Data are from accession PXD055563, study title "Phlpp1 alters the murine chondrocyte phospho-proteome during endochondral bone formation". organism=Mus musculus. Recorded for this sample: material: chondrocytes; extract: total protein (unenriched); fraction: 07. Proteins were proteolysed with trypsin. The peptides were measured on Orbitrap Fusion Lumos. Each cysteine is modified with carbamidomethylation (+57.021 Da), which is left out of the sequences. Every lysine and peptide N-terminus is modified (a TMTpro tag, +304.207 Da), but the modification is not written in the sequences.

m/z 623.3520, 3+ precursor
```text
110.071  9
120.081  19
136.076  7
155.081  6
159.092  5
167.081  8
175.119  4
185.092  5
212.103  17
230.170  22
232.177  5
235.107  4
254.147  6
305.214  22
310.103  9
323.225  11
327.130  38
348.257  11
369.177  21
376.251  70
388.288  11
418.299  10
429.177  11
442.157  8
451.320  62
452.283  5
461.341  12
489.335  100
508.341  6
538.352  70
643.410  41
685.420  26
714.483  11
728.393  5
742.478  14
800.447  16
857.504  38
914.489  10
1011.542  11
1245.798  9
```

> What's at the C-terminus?
Lysine (K)

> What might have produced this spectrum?
ALPGVDPNDFSK
Confidence: secure

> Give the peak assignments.
y1 at 451.32, y2 at 538.35, y3 at 685.42, y4 at 800.45, y5 at 914.49, y6 at 1011.54, b1 at 376.25, b2 at 489.34, b4 at 643.41, b5 at 742.48, b6 at 857.50, a1 at 348.26, a2 at 461.34, a5 at 714.48, int. PG at 155.08, int. PN at 212.10, int. FS at 235.11, int. DPN at 327.13, int. PGVD at 369.18, int. DPND at 442.16, Imm-F at 120.08, tag ion at 305.21